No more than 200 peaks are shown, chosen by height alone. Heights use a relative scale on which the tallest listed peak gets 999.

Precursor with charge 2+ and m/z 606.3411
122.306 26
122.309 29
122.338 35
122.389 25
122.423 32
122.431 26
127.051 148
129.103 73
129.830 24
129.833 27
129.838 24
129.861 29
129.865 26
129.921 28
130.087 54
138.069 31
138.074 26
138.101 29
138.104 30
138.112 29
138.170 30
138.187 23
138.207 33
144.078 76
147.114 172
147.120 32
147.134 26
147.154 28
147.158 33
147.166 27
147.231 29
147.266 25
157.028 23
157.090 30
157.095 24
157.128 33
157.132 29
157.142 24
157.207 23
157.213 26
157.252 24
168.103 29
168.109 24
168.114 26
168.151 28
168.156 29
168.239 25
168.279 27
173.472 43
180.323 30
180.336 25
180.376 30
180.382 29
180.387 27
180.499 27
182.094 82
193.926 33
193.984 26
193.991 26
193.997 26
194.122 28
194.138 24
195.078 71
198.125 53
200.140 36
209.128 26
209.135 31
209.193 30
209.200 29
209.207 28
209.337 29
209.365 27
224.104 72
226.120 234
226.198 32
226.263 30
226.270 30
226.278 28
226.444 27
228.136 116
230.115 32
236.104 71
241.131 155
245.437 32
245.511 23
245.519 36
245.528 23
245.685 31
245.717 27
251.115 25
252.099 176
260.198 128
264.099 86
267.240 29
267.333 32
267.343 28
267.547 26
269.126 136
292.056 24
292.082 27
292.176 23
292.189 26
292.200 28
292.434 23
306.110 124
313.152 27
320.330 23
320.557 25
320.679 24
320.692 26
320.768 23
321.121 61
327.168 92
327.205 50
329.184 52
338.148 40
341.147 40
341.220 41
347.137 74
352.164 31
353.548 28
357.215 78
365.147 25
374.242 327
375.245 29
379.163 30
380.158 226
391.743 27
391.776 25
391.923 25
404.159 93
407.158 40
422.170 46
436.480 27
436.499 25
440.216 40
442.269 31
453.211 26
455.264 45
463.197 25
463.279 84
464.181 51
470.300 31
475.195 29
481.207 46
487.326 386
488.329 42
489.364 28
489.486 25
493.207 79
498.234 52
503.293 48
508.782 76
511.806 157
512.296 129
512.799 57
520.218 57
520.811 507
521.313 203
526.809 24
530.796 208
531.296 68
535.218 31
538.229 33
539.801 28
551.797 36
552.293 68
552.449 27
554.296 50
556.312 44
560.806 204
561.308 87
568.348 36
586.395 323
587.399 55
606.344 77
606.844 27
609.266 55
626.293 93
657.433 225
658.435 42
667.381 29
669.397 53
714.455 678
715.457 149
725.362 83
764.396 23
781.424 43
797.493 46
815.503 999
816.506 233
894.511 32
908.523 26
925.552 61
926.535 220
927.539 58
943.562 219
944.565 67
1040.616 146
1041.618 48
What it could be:
1. [Carbamidomethyl]-NPQTGAVINIK 55%
Precursor neutral mass: 1210.668 Da
Assignments: 129.103 = y1-H2O+, 130.087 = y1-NH3+, 144.078 = a1+, 147.114 = y1+, 198.125 = int. PQ-CO, 200.140 = int. IN-CO, 226.120 = int. PQ, 228.136 = int. IN, 230.115 = int. QT, 241.131 = a2+, 251.115 = b2-H2O+, 252.099 = b2-NH3+, 260.198 = y2+, 269.126 = b2+, 327.168 = int. PQT, 327.205 = int. VIN, 329.184 = int. TGAV, 341.220 = int. INI, 357.215 = y3-NH3+, 374.242 = y3+, 375.245 = y3+ M+1, 380.158 = b3-NH3+, 463.279 = y9-H2O++, 470.300 = y4-NH3+, 481.207 = b4-NH3+, 487.326 = y4+, 488.329 = y4+ M+1, 498.234 = b4+, 511.806 = y10-H2O++, 512.296 = y10-NH3++, 512.799 = y10-NH3++ M+1, 520.811 = y10++, 521.313 = y10++ M+1, 538.229 = b5-NH3+, 554.296 = int. PQTGAV, 586.395 = y5+, 587.399 = y5+ M+1, 606.344 = parent++, 606.844 = parent++ M+1, 609.266 = b6-NH3+, 626.293 = b6+, 657.433 = y6+, 658.435 = y6+ M+1, 714.455 = y7+, 715.457 = y7+ M+1, 725.362 = b7+, 797.493 = y8-H2O+, 815.503 = y8+, 816.506 = y8+ M+1, 925.552 = y9-H2O+, 926.535 = y9-NH3+, 927.539 = y9-NH3+ M+1, 943.562 = y9+, 944.565 = y9+ M+1, 1040.616 = y10+, 1041.618 = y10+ M+1

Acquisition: organism=Candidatus Kuenenia stuttgartensis. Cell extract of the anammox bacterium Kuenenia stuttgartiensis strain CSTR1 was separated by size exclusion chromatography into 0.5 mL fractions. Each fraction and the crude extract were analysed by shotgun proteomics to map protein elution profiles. Experimental condition: run type: fraction series; strain: CSTR1; material: cell extract; extract: size exclusion fraction F4 (0.5 mL); fraction: F4. Cleaved with trypsin. The peptide ions were fragmented by HCD; the mass spectrometer was Orbitrap Fusion.